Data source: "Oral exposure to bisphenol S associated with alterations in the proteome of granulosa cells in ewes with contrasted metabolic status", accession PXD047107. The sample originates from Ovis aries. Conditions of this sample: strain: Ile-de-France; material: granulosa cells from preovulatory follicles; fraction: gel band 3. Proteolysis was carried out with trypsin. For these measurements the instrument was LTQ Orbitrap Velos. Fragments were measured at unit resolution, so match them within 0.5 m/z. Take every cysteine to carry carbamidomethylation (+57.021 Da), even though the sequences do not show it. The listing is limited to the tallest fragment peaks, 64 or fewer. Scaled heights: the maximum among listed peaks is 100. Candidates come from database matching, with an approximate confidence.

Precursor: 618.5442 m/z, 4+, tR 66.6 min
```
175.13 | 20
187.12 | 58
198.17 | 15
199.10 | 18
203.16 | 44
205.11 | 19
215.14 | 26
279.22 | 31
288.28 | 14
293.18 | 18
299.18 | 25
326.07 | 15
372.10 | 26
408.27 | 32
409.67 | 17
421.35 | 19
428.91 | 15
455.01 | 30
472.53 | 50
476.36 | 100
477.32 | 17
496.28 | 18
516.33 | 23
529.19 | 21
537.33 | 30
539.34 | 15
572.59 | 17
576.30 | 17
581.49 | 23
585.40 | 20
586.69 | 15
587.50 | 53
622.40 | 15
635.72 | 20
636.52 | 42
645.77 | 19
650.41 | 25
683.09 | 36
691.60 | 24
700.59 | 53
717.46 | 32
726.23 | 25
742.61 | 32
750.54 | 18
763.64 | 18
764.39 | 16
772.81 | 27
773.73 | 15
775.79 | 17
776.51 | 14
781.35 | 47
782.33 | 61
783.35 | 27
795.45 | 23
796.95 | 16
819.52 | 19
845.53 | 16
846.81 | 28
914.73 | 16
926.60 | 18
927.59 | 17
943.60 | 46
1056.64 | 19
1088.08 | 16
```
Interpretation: M[Oxidation]MEEIMKYETLISNHESTIR 70%; MM[Oxidation]EEIMKYETLISNHESTIR 25%
The doubt is over which residue is modified.
Precursor neutral mass: 2470.148 Da
Annotated peaks for the first candidate:
- 175.13: y1 +R
- 288.28: y2 +I
- 476.36: y4 +ST
- 742.61: y6 +HE
- 428.91: y7^2 +N
- 943.60: y8 +S
- 472.53: y8^2
- 1056.64: y9 +I
- 585.40: y10^2 +L
- 700.59: y12^2 +ET
- 782.33: y13^2 +Y
- 775.79: y19^3
- 279.22: b2 +M[Oxidation]M
- 408.27: b3 +E
- 537.33: b4 +E
- 650.41: b5 +I
- 781.35: b6 +M
- 926.60: y8-NH3
- 691.60: y12-H2O^2
- 622.40: a5
- 477.32: y4+i